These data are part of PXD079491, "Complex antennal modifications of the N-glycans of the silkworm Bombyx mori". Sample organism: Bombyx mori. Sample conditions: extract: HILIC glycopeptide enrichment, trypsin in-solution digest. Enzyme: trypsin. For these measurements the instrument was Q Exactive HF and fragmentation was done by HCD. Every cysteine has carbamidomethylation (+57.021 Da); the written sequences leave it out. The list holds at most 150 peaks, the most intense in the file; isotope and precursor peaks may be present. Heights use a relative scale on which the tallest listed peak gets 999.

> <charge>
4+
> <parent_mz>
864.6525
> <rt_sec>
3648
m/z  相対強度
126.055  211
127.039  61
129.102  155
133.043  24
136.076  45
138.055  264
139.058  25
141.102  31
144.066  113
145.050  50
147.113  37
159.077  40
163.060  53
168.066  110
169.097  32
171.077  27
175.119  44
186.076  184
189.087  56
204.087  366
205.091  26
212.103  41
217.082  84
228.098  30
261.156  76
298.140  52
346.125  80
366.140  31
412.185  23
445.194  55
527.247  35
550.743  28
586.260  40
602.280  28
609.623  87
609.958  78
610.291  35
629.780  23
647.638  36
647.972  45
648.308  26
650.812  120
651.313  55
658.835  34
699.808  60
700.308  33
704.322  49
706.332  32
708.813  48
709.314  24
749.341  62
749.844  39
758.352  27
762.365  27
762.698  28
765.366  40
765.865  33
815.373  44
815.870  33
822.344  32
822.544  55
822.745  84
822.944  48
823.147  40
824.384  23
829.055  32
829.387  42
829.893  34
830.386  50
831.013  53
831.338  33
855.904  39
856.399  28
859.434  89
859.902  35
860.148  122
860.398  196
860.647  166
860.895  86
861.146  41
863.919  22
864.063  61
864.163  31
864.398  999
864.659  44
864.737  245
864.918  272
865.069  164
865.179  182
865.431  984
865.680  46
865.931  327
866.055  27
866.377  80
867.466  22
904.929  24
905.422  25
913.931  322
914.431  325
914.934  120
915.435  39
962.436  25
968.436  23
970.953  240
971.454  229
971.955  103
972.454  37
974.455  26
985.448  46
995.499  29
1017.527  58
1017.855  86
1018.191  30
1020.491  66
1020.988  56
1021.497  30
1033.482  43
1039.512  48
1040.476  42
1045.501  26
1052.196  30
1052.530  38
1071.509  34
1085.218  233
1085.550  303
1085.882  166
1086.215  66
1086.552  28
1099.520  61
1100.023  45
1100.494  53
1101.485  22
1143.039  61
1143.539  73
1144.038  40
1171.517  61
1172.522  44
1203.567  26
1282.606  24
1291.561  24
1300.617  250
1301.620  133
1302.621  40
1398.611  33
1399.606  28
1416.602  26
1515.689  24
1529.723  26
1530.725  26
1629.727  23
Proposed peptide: SEEVKPEDAN[Deamidated]ASGTVNPAETQPSAADTRPEDNK
Est. probability: 0.98
Matched intensity: 43%
Bond coverage: 19 of 32
Protein: BAG domain-containing protein (692383, A0A8R2GAV6)
Position in protein: 559-591
Order taken from the database: S1-E2, K5-A9, G13-T14, P17-E19, T20-Q21, S23-A24, T27-R28, P29-D31
Marked peaks: 129.102 -> y1-H2O, 141.102 -> internal-PA-CO, 147.113 -> y1, 159.077 -> internal-AS, 169.097 -> internal-PA, 189.087 -> a2, 212.103 -> internal-NP, 217.082 -> b2, 261.156 -> y2, 298.140 -> internal-PAE, 346.125 -> b3, 412.185 -> internal-NPAE, 445.194 -> b4, 527.247 -> internal-PAETQ, 550.743 -> b10++, 586.260 -> b11++, 602.280 -> y5, 609.623 -> y17+++, 609.958 -> y17+++ M+1, 610.291 -> y17+++ M+2, 629.780 -> b12++, 647.638 -> y18+++, 647.972 -> y18+++ M+1, 648.308 -> y18+++ M+2, 650.812 -> y12++, 651.313 -> y12++ M+1, 699.808 -> b14-H2O++, 700.308 -> b14-H2O++ M+1, 706.332 -> y13-NH3++, 708.813 -> b14++, 709.314 -> b14++ M+1, 749.341 -> b15-H2O++, 749.844 -> b15-H2O++ M+1, 758.352 -> b15++, 762.365 -> y22+++, 762.698 -> y22+++ M+1, 765.366 -> y14++, 765.865 -> y14++ M+1, 815.373 -> b16++, 815.870 -> b16++ M+1, 824.384 -> y24+++, 859.434 -> y7, 860.148 -> parent-H2O++++, 860.398 -> parent-NH3++++, 860.647 -> parent-NH3++++ M+1, 860.895 -> parent-NH3++++ M+2, 861.146 -> parent-NH3++++ M+3, 904.929 -> y17-H2O++, 913.931 -> y17++, 914.431 -> y17++ M+1, 914.934 -> y17++ M+2, 915.435 -> y17++ M+3, 962.436 -> y18-NH3++, 970.953 -> y18++, 971.454 -> y18++ M+1, 971.955 -> y18++ M+2, 972.454 -> y18++ M+3, 974.455 -> y8, 985.448 -> b9, 1020.491 -> y19++, 1020.988 -> y19++ M+1, 1021.497 -> y19++ M+2, 1045.501 -> y9, 1099.520 -> y21++, 1100.023 -> y21++ M+1, 1143.039 -> y22++, 1143.539 -> y22++ M+1, 1144.038 -> y22++ M+2, 1171.517 -> b11, 1172.522 -> b11 M+1, 1203.567 -> y11, 1282.606 -> y12-H2O, 1300.617 -> y12, 1301.620 -> y12 M+1, 1302.621 -> y12 M+2, 1398.611 -> b14-H2O, 1399.606 -> b14-H2O M+1, 1515.689 -> b15, 1529.723 -> y14, 1530.725 -> y14 M+1, 1629.727 -> b16